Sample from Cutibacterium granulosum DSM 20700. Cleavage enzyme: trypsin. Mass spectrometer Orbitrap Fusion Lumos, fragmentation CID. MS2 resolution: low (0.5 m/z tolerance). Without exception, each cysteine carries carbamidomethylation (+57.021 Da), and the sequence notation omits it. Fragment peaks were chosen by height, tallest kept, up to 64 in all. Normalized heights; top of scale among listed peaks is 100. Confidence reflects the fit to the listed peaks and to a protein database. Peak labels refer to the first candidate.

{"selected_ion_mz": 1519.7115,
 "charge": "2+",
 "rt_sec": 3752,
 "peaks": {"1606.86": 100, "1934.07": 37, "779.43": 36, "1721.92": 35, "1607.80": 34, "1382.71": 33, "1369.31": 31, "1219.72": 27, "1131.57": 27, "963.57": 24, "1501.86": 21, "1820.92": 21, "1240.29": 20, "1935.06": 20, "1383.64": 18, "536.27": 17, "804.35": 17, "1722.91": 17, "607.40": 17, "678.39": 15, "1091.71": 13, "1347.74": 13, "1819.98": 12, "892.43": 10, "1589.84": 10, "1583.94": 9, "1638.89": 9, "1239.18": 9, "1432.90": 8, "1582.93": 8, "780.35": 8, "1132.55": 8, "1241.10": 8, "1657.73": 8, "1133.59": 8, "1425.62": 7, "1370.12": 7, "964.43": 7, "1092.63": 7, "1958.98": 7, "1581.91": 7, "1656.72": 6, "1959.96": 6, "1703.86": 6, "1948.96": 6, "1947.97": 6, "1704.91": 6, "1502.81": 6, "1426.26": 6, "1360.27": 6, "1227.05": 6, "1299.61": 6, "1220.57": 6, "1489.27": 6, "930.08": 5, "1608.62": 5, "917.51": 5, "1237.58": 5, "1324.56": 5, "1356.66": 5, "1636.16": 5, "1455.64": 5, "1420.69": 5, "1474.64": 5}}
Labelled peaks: 536.27 is y_5; 607.40 is y_6 +A; 678.39 is y_7 +A; 779.43 is y_8 +T; 892.43 is y_9 +I; 963.57 is y_10 +A; 1091.71 is y_11 +Q; 1219.72 is y_12 +Q; 1382.71 is y_13 +Y; 1606.86 is y_15 +SH; 804.35 is y_15^2; 1721.92 is y_16 +D; 1820.92 is y_17 +V; 1934.07 is y_18 +L; 1369.31 is y_26^2; 1819.98 is b_17; 1947.97 is b_18 +Q; 1589.84 is y_15-NH3; 1703.86 is y_16-H2O; 1360.27 is y_26-H2O^2; 1299.61 is b_13-H2O; 1638.89 is b_16-H2O; 1432.90 is b_14 or b_28^2; 1501.86 is b_15-H2O or y_14-H2O; 780.35 is y_8 13C; 964.43 is y_10 13C; 1092.63 is y_11 13C; 1220.57 is y_12 13C; 1383.64 is y_13 13C; 1607.80 is y_15 13C; 1722.91 is y_16 13C; 1935.06 is y_18 13C; 1948.96 is b_18 13C
Best candidate: TSLPGVFACGDLVDSHYQQAITAAGSGCR
Confidence: 99%
Calculated monoisotopic mass: 3037.4022 Da; Matched intensity: 73%; Taxon: Cutibacterium granulosum